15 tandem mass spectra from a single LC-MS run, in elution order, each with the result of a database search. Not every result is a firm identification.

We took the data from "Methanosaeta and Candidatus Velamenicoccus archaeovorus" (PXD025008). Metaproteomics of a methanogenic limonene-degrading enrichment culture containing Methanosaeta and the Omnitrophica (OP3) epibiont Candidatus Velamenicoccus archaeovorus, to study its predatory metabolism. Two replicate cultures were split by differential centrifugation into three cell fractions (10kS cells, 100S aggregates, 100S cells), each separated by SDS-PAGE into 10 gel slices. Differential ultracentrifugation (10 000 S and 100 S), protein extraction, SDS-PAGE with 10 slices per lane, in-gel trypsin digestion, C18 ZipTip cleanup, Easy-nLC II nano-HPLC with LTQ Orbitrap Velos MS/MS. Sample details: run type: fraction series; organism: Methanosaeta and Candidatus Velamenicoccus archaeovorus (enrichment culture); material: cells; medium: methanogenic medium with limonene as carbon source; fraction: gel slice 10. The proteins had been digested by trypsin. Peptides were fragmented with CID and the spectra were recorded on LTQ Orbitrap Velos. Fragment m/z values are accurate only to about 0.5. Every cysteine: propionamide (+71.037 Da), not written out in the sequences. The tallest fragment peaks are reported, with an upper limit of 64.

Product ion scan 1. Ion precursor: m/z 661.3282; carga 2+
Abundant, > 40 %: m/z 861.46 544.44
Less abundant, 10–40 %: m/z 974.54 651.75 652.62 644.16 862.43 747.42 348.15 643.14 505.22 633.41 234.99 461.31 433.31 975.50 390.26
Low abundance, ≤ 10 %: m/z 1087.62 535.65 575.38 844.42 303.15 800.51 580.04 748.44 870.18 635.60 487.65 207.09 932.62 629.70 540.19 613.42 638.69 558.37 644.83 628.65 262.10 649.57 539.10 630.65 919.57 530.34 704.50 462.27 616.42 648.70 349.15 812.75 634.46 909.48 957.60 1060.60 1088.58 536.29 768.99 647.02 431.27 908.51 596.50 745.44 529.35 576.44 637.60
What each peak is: 262.10 = y(2) +SR | 390.26 = y(4) +GA | 505.22 = y(5) +N[+0.9840] | 633.41 = y(6) +Q | 747.42 = y(7) +N | 861.46 = y(8) +N | 431.27 = y(8)(2+) | 974.54 = y(9) +I | 1087.62 = y(10) +L | 544.44 = y(10)(2+) | 234.99 = b(2) +YA | 348.15 = b(3) +L | 461.31 = b(4) +I | 575.38 = b(5) +N | 932.62 = b(8) +NQN[+0.9840] | 1060.60 = b(10) +GA | 616.42 = y(6)-NH3 | 844.42 = y(8)-NH3 | 558.37 = b(5)-NH3 | 800.51 = b(7)-NH3 | 207.09 = a(2) | 433.31 = a(4) | 462.27 = b(4) 13C | 576.44 = b(5) 13C | 634.46 = y(6) 13C | 748.44 = y(7) 13C | 862.43 = y(8) 13C | 975.50 = y(9) 13C | 1088.58 = y(10) 13C
Top hit: YALINNQN[+0.9840]GASR - 0.99
PTMs: deamidation on N8 | Elemental formula: C55H88N18O20 | Share of listed intensity explained: 63% | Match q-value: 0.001 | Neutral mass: 1320.642 Da

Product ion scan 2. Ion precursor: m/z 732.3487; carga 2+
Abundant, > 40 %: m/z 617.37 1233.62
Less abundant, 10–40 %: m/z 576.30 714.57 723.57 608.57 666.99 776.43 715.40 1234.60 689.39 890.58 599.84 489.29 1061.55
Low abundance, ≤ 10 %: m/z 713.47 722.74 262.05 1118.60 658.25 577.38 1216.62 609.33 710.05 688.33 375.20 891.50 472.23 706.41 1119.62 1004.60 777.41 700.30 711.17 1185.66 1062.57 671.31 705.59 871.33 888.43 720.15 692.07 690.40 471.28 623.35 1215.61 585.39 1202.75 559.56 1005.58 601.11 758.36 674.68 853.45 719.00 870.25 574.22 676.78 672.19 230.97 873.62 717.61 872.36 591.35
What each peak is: 262.05 = y(2) +SR | 489.29 = y(4) +NL | 576.30 = y(5) +S | 689.39 = y(6) +L | 776.43 = y(7) +S | 890.58 = y(8) +N | 1004.60 = y(9) +N | 1061.55 = y(10) +G | 1118.60 = y(11) +G | 1233.62 = y(12) +N[+0.9840] | 617.37 = y(12)(2+) | 666.99 = y(13)(2+) +V | 574.22 = b(6) | 688.33 = b(7) +N | 888.43 = b(9) +SL | 471.28 = y(4)-H2O | 472.23 = y(4)-NH3 | 1215.61 = y(12)-H2O | 1216.62 = y(12)-NH3 | 608.57 = y(12)-H2O(2+) | 871.33 = b(9)-NH3 | 723.57 = precursor-H2O(2+) | 577.38 = y(5) 13C | 690.40 = y(6) 13C | 777.41 = y(7) 13C | 872.36 = b(9)-NH3 13C | 891.50 = y(8) 13C | 1005.58 = y(9) 13C | 1062.57 = y(10) 13C | 1119.62 = y(11) 13C | 1234.60 = y(12) 13C
Top hit: MVN[+0.9840]GGNNSLSNLSR - 0.90; alternatively MVNGGN[+0.9840]NSLSNLSR - 0.05
PTMs: deamidation on N3 | Elemental formula: C57H98N20O23S | Share of listed intensity explained: 68% | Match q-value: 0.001 | Neutral mass: 1462.683 Da

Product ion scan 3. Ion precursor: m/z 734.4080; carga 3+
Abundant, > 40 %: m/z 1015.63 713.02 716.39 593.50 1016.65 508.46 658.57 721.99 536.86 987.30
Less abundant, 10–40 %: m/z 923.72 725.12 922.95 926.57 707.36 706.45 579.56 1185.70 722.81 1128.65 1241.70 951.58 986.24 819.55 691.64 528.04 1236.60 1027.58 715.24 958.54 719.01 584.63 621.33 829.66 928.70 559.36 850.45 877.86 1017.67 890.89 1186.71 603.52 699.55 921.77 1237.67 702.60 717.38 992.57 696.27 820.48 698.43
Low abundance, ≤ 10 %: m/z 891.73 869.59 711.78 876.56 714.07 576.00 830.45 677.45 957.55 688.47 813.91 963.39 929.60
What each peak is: 559.36 = y(5) | 706.45 = y(6) +M[+15.9949] | 819.55 = y(7) +I | 1015.63 = y(9) +PV | 508.46 = y(9)(2+) | 1128.65 = y(10) +I | 922.95 = y(17)(2+) | 987.30 = y(18)(2+) +K | 658.57 = y(18)(3+) | 957.55 = b(9) | 536.86 = b(10)(2+) +D | 1185.70 = b(11) +I | 593.50 = b(11)(2+) | 691.64 = b(13)(2+) +PV | 928.70 = b(17)(2+) | 688.47 = y(6)-H2O | 820.48 = y(7) 13C | 1016.65 = y(9) 13C | 1186.71 = b(11) 13C
Top hit: NLKGDEATKDIPVIM[+15.9949]ITGIR at M+1 - 0.99
PTMs: oxidation on M15 | Elemental formula: C95H166N26O31S | Share of listed intensity explained: 42% | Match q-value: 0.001 | Neutral mass: 2200.202 Da (M+1 peak)

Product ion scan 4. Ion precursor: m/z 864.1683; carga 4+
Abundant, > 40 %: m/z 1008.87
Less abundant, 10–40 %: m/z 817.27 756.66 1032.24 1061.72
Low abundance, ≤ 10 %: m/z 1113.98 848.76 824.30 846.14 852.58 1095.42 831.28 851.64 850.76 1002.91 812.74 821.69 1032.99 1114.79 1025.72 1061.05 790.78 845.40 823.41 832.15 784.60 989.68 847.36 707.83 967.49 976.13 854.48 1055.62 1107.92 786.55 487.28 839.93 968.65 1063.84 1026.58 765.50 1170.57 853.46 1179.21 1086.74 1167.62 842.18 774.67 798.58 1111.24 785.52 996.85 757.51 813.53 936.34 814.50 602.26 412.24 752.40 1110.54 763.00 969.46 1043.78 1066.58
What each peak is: 487.28 = y(5) | 765.50 = y(7) +YD | 967.49 = y(9) +DS | 1167.62 = y(11) +TV | 1179.21 = y(22)(2+) | 1008.87 = y(28)(3+) | 1032.24 = y(29)(3+) +A | 854.48 = b(9)
Top hit: IGTSAPNNVEIHGIIMAPHGEFTVDSYDSGAPR at M+1 - 0.98
PTMs: none | Elemental formula: C150H230N42O50S | Share of listed intensity explained: 38% | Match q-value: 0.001 | Neutral mass: 3452.644 Da (M+1 peak)

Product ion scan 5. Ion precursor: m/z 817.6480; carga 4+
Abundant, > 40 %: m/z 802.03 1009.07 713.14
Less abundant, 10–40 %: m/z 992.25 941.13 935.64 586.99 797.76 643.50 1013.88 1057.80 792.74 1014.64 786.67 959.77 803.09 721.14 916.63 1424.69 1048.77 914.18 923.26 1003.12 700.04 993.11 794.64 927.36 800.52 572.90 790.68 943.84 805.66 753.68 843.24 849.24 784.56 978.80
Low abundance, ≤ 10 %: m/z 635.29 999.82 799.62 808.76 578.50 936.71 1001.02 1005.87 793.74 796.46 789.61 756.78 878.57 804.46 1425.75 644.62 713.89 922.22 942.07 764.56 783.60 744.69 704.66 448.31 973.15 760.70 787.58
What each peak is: 448.31 = y(4) | 927.36 = y(8) | 1424.69 = y(13) | 713.14 = y(13)(2+) | 786.67 = y(14)(2+) +F | 843.24 = y(15)(2+) +L | 935.64 = y(17)(2+) +NA | 992.25 = y(18)(2+) +I | 1048.77 = y(19)(2+) +I | 802.03 = y(22)(3+) +NGH | 916.63 = y(25)(3+) +NQT | 959.77 = y(26)(3+) +E | 1057.80 = y(28)(3+) +M[+15.9949]F | 635.29 = b(5) | 586.99 = b(10)(2+) | 643.50 = b(11)(2+) +I | 700.04 = b(12)(2+) +I | 792.74 = b(14)(2+) +NA | 849.24 = b(15)(2+) +L | 783.60 = b(14)-H2O(2+) | 878.57 = y(16)(2+) or y(24)(3+) | 1425.75 = y(13) 13C
Top hit: PM[+15.9949]FENQTNGHIINALFPQSNAHNIDLMGK - 0.98
PTMs: oxidation on M2 | Elemental formula: C142H219N41O44S2 | Share of listed intensity explained: 46% | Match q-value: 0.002 | Neutral mass: 3266.563 Da

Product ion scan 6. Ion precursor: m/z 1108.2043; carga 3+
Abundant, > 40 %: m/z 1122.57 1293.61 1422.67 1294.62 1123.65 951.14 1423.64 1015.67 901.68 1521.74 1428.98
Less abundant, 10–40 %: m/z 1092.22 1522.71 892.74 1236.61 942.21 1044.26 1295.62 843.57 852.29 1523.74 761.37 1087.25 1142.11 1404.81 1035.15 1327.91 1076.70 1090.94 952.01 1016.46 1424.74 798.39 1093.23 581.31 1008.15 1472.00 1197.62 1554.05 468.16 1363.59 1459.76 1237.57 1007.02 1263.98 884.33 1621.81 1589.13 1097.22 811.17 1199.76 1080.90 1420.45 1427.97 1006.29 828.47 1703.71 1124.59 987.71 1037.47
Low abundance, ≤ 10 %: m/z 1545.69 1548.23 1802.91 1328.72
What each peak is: 468.16 = y(4) | 581.31 = y(5) +I | 1122.57 = y(10) | 1236.61 = y(11) +N | 1293.61 = y(12) +G | 1422.67 = y(13) +E | 1521.74 = y(14) +V | 761.37 = y(14)(2+) | 811.17 = y(15)(2+) +V | 1006.29 = y(19)(2+) | 1327.91 = y(25)(2+) | 1548.23 = y(29)(2+) | 798.39 = b(7) | 1197.62 = b(11) | 1459.76 = b(13) +DF | 852.29 = b(16)(2+) +DGA | 901.68 = b(17)(2+) +V | 951.14 = b(18)(2+) +V | 1015.67 = b(19)(2+) +E | 1044.26 = b(20)(2+) +G | 1472.00 = b(28)(2+) | 942.21 = b(18)-H2O(2+) | 1035.15 = b(20)-H2O(2+) | 1092.22 = b(21)-H2O(2+) | 1363.59 = y(26)(2+) or b(26)-NH3(2+) | 1123.65 = y(10) 13C | 1237.57 = y(11) 13C | 1294.62 = y(12) 13C | 1423.64 = y(13) 13C | 1522.71 = y(14) 13C
Top hit: QVQELAEKN[+0.9840]GVDFDGAVVEGNPSDEIISYAK - 0.80
Neutral mass: 3321.591 Da

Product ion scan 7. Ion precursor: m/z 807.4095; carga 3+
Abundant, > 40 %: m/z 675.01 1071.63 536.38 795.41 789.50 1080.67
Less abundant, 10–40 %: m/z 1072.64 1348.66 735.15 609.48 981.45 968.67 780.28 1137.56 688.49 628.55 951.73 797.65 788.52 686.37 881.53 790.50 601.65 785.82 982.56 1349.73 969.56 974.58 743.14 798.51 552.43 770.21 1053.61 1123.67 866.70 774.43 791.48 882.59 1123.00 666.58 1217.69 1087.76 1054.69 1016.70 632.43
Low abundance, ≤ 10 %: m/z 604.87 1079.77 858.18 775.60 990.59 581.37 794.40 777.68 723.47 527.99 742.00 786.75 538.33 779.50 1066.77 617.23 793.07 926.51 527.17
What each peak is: 688.49 = y(6) | 789.50 = y(7) +T | 974.58 = y(9) +GQ | 1071.63 = y(10) +P | 536.38 = y(10)(2+) | 581.37 = b(5) | 990.59 = b(8) +FM[+15.9949]D | 552.43 = b(9)(2+) +I | 1217.69 = b(10) +N | 609.48 = b(10)(2+) | 1348.66 = b(11) +M | 675.01 = b(11)(2+) | 723.47 = b(12)(2+) +P | 866.70 = b(15)(2+) +GQT | 951.73 = b(17)(2+) +GL | 1066.77 = b(19)(2+) +ET | 527.17 = y(10)-H2O(2+) | 1123.00 = b(20)(2+) or y(20)-H2O(2+) | 790.50 = y(7) 13C | 1072.64 = y(10) 13C | 1349.73 = b(11) 13C
Top hit: RPDIVFM[+15.9949]DINMPGQTGLETLR at M+1 - 0.95
PTMs: oxidation on M7 | Elemental formula: C104H171N29O33S2 | Share of listed intensity explained: 46% | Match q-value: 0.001 | Neutral mass: 2419.207 Da (M+1 peak)

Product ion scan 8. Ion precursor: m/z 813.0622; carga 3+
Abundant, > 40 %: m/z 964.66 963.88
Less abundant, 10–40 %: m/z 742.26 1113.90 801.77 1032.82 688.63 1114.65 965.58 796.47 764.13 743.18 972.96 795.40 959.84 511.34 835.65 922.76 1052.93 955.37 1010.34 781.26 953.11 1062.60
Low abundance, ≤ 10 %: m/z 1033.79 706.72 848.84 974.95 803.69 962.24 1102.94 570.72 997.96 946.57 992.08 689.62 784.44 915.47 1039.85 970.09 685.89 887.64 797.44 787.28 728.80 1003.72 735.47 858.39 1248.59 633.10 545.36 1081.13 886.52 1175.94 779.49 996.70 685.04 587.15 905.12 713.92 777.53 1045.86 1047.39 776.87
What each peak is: 1062.60 = y(10) | 915.47 = y(16)(2+) | 963.88 = y(17)(2+) +P | 1032.82 = y(18)(2+) +H | 511.34 = b(4) | 886.52 = b(7) +PDY | 688.63 = b(11)(2+) | 959.84 = b(16)(2+) | 1102.94 = b(19)(2+) +KTG | 946.57 = y(9)-NH3
Top hit: PLYHPDYVFDQVEQADKTGSK - 0.99
PTMs: none | Elemental formula: C110H161N27O36 | Share of listed intensity explained: 24% | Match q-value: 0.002 | Neutral mass: 2436.165 Da

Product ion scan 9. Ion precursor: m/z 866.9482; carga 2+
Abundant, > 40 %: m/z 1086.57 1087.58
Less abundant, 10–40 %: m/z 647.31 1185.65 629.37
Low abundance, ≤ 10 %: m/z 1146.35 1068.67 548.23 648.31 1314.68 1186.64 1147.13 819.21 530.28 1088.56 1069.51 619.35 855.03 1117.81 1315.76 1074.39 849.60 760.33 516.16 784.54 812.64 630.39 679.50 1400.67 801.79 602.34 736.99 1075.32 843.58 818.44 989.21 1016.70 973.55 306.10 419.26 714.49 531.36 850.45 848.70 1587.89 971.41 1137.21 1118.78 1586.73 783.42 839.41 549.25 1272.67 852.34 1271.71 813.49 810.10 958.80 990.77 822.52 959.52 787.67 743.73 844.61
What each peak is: 760.33 = y(6) | 1086.57 = y(9) +PQT | 1185.65 = y(10) +V | 1314.68 = y(11) +E | 714.49 = y(12)(2+) +L | 306.10 = b(3) +TGF | 419.26 = b(4) +L | 548.23 = b(5) +E | 973.55 = b(9) | 1271.71 = b(12) +IGQ | 1400.67 = b(13) +E | 530.28 = b(5)-H2O | 629.37 = b(6)-H2O | 619.35 = a(6) | 647.31 = y(5) or b(6) | 1068.67 = b(10)-H2O or y(9)-H2O | 531.36 = b(5)-H2O 13C | 549.25 = b(5) 13C | 630.39 = b(6)-H2O 13C | 1087.58 = y(9) 13C | 1186.64 = y(10) 13C | 1315.76 = y(11) 13C
Top hit: TGFLEVPQTIGQEWK - 0.99
PTMs: none | Elemental formula: C80H121N19O24 | Share of listed intensity explained: 69% | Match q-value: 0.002 | Neutral mass: 1731.882 Da

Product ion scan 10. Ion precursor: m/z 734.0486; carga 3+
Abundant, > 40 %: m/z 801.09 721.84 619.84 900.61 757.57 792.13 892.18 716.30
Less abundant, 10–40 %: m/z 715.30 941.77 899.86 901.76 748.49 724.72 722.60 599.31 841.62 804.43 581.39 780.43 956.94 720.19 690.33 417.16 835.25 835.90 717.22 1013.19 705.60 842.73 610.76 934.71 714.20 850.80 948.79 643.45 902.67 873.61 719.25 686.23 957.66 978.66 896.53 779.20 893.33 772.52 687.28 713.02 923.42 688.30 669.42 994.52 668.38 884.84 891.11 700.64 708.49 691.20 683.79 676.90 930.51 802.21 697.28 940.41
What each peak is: 417.16 = y(3) +LER | 643.45 = y(5) +LI | 772.52 = y(6) +E | 873.61 = y(7) +T | 930.51 = y(8) +G | 757.57 = y(13)(2+) | 801.09 = y(14)(2+) +S | 899.86 = y(16)(2+) +VV | 599.31 = b(5) | 779.20 = b(14)(2+) | 892.18 = b(16)(2+) +LI | 948.79 = b(17)(2+) +L | 1013.19 = b(18)(2+) +E | 581.39 = b(5)-H2O | 668.38 = b(6)-H2O
Top hit: WLTVVSPEDQNGTELILER at M+1 - 0.95
PTMs: none | Elemental formula: C97H155N25O33 | Share of listed intensity explained: 27% | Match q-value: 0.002 | Neutral mass: 2199.124 Da (M+1 peak)

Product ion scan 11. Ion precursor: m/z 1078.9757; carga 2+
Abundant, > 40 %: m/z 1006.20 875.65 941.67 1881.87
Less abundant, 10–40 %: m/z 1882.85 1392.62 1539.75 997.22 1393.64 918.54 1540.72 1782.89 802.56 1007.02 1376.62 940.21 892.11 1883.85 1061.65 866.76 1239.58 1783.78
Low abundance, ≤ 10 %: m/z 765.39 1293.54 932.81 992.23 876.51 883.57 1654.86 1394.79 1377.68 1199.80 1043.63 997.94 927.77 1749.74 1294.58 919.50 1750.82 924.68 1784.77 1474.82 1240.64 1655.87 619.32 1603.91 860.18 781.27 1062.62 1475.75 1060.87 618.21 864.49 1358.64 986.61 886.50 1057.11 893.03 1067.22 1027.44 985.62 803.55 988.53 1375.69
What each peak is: 765.39 = y(6) | 864.49 = y(7) +V | 1027.44 = y(8) +Y | 1239.58 = y(10) +PD | 1376.62 = y(11) +H | 1749.74 = y(14) +PLY | 875.65 = y(14)(2+) | 940.21 = y(15)(2+) +E | 781.27 = b(6) | 918.54 = b(7) +H | 1293.54 = b(10) +PDY | 1392.62 = b(11) +V | 1654.86 = b(13) +FD | 1782.89 = b(14) +Q | 892.11 = b(14)(2+) | 1881.87 = b(15) +V | 941.67 = b(15)(2+) | 1006.20 = b(16)(2+) +E | 1358.64 = y(11)-H2O | 1539.75 = y(12) or b(12) | 919.50 = b(7) 13C | 1240.64 = y(10) 13C | 1294.58 = b(10) 13C | 1377.68 = y(11) 13C | 1393.64 = b(11) 13C | 1655.87 = b(13) 13C | 1750.82 = y(14) 13C | 1783.78 = b(14) 13C | 1882.85 = b(15) 13C
Top hit: DYEPLYHPDYVFDQVEQ - 0.99
PTMs: none | Elemental formula: C100H133N21O33 | Share of listed intensity explained: 67% | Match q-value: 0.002 | Neutral mass: 2155.937 Da

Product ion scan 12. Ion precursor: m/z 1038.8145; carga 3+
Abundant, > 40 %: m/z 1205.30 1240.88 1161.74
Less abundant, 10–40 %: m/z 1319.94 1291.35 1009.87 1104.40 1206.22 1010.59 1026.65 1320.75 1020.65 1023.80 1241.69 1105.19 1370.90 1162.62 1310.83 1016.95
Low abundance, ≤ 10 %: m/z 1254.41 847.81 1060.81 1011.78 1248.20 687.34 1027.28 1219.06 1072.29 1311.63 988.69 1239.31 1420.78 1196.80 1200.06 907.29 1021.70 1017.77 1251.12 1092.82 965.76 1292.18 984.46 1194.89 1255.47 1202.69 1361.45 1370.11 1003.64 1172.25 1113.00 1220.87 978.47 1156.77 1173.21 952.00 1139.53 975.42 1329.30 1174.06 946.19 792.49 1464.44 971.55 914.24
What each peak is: 1139.53 = y(9) | 1254.41 = y(10) +D | 847.81 = y(14)(2+) | 1060.81 = y(18)(2+) | 1104.40 = y(19)(2+) +S | 1205.30 = y(21)(2+) +SD | 1240.88 = y(22)(2+) +A | 1291.35 = y(23)(2+) +T | 1319.94 = y(24)(2+) +G | 907.29 = b(10) | 1329.30 = b(26)(2+) | 1310.83 = y(24)-H2O(2+) | 687.34 = b(8)-H2O | 1009.87 = y(28)(3+) or y(17)(2+) | 1161.74 = y(20)(2+) or b(23)(2+) | 1255.47 = y(10) 13C
Top hit: SGDDTGTASDSTPIDALRVDM[+15.9949]TVTAYYFK at M+1 - 0.99
PTMs: oxidation on M21 | Elemental formula: C133H205N33O51S | Share of listed intensity explained: 48% | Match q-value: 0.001 | Neutral mass: 3113.422 Da (M+1 peak)

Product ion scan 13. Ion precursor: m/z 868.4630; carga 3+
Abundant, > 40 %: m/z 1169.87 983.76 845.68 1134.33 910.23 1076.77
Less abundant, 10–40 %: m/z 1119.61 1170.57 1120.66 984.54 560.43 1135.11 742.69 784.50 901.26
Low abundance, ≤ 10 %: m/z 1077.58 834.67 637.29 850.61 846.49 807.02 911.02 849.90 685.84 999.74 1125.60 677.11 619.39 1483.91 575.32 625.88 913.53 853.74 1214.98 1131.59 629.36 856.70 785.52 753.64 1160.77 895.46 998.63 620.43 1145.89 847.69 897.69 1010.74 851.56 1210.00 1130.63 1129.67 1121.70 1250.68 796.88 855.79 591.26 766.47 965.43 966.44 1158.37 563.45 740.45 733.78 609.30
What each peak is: 965.43 = y(8) | 1119.61 = y(10) +PG | 560.43 = y(10)(2+) | 1250.68 = y(11) +M | 625.88 = y(11)(2+) | 910.23 = y(16)(2+) | 784.50 = b(7) | 897.69 = b(8) +L | 1010.74 = b(9) +L | 1125.60 = b(10) +D | 677.11 = b(12)(2+) +IN | 1483.91 = b(13) +M | 742.69 = b(13)(2+) | 1158.37 = b(21)(2+) | 901.26 = y(16)-H2O(2+) | 766.47 = b(7)-H2O | 834.67 = y(7) or y(22)(3+) | 785.52 = b(7) 13C | 1120.66 = y(10) 13C
Top hit: TNKVDLILLDINMPGMNGFEVIR at M+1 - 0.99
PTMs: none | Elemental formula: C115H192N30O34S2 | Share of listed intensity explained: 27% | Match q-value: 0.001 | Neutral mass: 2602.367 Da (M+1 peak)

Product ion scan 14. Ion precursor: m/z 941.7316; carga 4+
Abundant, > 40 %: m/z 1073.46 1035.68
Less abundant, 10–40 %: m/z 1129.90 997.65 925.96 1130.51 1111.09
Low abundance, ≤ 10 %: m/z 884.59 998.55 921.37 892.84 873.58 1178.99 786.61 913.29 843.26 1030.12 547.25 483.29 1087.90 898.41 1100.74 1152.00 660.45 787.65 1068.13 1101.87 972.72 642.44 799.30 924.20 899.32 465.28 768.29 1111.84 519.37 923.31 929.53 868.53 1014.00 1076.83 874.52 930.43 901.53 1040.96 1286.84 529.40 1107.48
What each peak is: 786.61 = y(7) | 873.58 = y(8) +S | 843.26 = y(17)(2+) | 892.84 = y(18)(2+) +V | 898.41 = y(25)(3+) | 997.65 = y(28)(3+) +PAE | 1035.68 = y(29)(3+) +N | 1111.09 = y(31)(3+) +II | 1129.90 = y(32)(3+) +G | 1178.99 = y(33)(3+) +M[+15.9949] | 547.25 = b(6) | 925.96 = b(17)(2+) | 787.65 = y(7) 13C | 874.52 = y(8) 13C
Top hit: GGDM[+15.9949]GIINPAEQFDKFNEVIATLDAGAVSPIFKGPK at M+1 - 0.95
PTMs: oxidation on M4 | Elemental formula: C169H264N42O53S | Share of listed intensity explained: 44% | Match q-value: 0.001 | Neutral mass: 3762.897 Da (M+1 peak)

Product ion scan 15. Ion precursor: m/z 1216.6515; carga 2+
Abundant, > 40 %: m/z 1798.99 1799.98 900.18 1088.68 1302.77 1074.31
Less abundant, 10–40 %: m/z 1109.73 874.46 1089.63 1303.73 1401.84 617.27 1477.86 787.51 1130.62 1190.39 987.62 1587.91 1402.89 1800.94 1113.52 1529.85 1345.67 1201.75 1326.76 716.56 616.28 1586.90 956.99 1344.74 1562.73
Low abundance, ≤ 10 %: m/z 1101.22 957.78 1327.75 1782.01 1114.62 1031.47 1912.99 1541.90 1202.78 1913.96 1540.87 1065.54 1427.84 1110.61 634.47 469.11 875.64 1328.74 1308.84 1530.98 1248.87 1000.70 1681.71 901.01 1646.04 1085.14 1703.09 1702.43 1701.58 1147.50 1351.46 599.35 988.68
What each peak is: 716.56 = y(6) | 787.51 = y(7) +A | 874.46 = y(8) +S | 987.62 = y(9) +L | 1088.68 = y(10) +T | 1201.75 = y(11) +I | 1302.77 = y(12) +T | 1401.84 = y(13) +V | 1529.85 = y(14) +Q | 1586.90 = y(15) +G | 1798.99 = y(17) +PN[+0.9840] | 900.18 = y(17)(2+) | 1912.99 = y(18) +N | 956.99 = y(18)(2+) | 1000.70 = y(19)(2+) +S | 1074.31 = y(20)(2+) +F | 1109.73 = y(21)(2+) +A | 634.47 = b(6) | 1031.47 = b(10) | 1130.62 = b(11) +V | 1344.74 = b(13) +TI | 1646.04 = b(16) +TLS | 599.35 = y(5)-H2O | 1782.01 = y(17)-NH3 | 616.28 = b(6)-H2O | 617.27 = b(6)-NH3 | 1113.52 = b(11)-NH3 | 1326.76 = b(13)-H2O | 1427.84 = b(14)-H2O | 1540.87 = b(15)-H2O | 1541.90 = b(15)-NH3 | 875.64 = y(8) 13C | 988.68 = y(9) 13C | 1089.63 = y(10) 13C | 1114.62 = b(11)-NH3 13C | 1202.78 = y(11) 13C | 1303.73 = y(12) 13C | 1327.75 = b(13)-H2O 13C | 1402.89 = y(13) 13C | 1530.98 = y(14) 13C | 1799.98 = y(17) 13C | 1913.96 = y(18) 13C
Top hit: TIAFSNPN[+0.9840]GQVTITLSAVEDLIK - 0.85; alternatively TIAFSNPNGQ[+0.9840]VTITLSAVEDLIK - 0.05
PTMs: deamidation on N8 | Elemental formula: C108H178N26O37 | Share of listed intensity explained: 82% | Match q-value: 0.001 | Neutral mass: 2431.288 Da